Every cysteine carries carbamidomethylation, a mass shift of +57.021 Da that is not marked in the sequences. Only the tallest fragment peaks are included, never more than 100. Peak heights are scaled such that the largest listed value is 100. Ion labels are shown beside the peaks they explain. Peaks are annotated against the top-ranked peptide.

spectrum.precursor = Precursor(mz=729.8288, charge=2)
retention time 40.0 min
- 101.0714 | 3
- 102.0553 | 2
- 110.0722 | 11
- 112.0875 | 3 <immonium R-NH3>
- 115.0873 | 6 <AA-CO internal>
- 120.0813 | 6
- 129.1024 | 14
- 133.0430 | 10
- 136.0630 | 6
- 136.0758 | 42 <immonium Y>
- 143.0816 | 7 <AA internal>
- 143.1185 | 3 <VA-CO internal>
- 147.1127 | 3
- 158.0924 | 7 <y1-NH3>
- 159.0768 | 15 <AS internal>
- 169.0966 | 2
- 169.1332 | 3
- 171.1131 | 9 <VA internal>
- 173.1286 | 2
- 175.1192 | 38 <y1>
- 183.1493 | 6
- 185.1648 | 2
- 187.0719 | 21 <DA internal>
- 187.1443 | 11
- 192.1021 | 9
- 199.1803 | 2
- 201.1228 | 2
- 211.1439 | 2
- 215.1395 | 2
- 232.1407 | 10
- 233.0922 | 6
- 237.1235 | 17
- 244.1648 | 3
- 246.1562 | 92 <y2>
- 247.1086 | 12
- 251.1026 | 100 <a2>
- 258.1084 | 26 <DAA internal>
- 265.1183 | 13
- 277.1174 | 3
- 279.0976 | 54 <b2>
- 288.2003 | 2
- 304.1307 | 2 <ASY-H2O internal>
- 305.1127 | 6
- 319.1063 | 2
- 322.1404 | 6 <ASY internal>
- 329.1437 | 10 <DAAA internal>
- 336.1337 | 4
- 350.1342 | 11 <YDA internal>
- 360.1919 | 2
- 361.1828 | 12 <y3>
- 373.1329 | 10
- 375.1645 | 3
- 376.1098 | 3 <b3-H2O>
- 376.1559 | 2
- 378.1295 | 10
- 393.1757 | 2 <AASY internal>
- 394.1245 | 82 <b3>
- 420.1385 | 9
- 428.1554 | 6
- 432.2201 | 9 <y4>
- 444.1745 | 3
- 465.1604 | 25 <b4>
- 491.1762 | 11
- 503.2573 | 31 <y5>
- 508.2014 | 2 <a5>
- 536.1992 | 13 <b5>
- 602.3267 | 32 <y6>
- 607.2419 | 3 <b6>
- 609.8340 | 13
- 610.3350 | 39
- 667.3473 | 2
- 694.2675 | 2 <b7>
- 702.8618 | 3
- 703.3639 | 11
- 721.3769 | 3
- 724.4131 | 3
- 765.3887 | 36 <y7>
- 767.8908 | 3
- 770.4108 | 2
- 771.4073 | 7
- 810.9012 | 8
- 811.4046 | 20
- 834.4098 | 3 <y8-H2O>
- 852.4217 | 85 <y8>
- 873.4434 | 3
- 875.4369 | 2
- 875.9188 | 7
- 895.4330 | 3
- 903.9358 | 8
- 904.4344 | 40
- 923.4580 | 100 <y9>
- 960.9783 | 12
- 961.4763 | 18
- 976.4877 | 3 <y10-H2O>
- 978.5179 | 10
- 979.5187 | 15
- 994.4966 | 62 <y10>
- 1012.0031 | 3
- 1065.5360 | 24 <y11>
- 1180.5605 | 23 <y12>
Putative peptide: DYDAAASYVAADAR, 0.99
Modified residues: none; Molecular formula: C62H91N17O24; Mass error: +0.5 ppm; Matched intensity: 68%; Source protein: Limonene-1,2-epoxide hydrolase (FRAAL3429, Q0RK85); Position in protein: 20-33; Organism: Frankia alni; Precursor neutral mass: 1457.643 Da

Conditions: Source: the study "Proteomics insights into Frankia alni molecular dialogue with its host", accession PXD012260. The sample originates from Frankia alni ACN14a. Conditions of this sample: strain: ACN14a. Proteins were cut into peptides with trypsin. Acquired on Q Exactive.